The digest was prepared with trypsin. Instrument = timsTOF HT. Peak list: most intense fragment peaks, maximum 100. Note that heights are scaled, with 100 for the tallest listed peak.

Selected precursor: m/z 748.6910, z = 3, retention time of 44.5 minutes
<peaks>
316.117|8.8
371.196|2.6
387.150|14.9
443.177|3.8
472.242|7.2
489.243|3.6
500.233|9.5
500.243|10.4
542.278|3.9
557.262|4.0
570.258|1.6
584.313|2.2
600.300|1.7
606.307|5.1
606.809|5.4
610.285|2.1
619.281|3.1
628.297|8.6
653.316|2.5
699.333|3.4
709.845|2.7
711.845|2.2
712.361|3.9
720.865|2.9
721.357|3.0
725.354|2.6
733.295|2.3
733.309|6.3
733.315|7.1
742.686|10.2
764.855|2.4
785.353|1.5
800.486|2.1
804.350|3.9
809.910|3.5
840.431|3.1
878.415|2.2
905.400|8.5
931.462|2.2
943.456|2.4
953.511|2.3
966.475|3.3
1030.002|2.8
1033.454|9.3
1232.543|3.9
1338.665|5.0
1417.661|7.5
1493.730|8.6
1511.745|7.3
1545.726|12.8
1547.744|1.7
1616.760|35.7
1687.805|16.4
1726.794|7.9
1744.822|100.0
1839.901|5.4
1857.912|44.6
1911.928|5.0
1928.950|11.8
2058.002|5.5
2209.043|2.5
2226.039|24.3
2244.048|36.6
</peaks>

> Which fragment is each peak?
489.243 y4; 733.309 y6 +DE; 804.350 y7 +A; 905.400 y8 +T; 1033.454 y9 +Q; 1232.543 y11 +AQ; 1417.661 y12 +K(cam); 1545.726 y13 +Q; 1616.760 y14 +A; 1687.805 y15 +A; 1744.822 y16 +G; 1857.912 y17 +L; 1928.950 y18 +A; 2058.002 y19 +E; 316.117 b3 +ADE; 387.150 b4 +A; 500.233 b5 +L; 557.262 b6 +G; 628.297 b7 +A; 699.333 b8 +A; 542.278 b11^2 +QK(cam)A; 606.307 b12^2 +Q; 720.865 b14^2 +QT; 1511.745 b15 +A; 878.415 b17^2 +DE; 764.855 y13-NH3^2; 1726.794 y16-H2O; 1839.901 y17-H2O; 1911.928 y18-NH3; 610.285 b7-H2O; 711.845 b14-H2O^2; 1493.730 b15-H2O; 472.242 a5; 600.300 a7; 742.686 precursor-H2O^3; 2244.048 precursor; 371.196 EALG internal; 606.809 b12^2 M+1

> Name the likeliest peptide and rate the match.
ADEALGAAQK(cam)AQQTADEANER, probability 90%

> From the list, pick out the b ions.
b3, b4, b5, b6, b7, b8, b11, b12, b14, b15 and b17.

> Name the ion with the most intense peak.
m/z 1744.822 is identified as y16, representing the last 16 residues (GAAQKAQQTADEANER), charge 1+.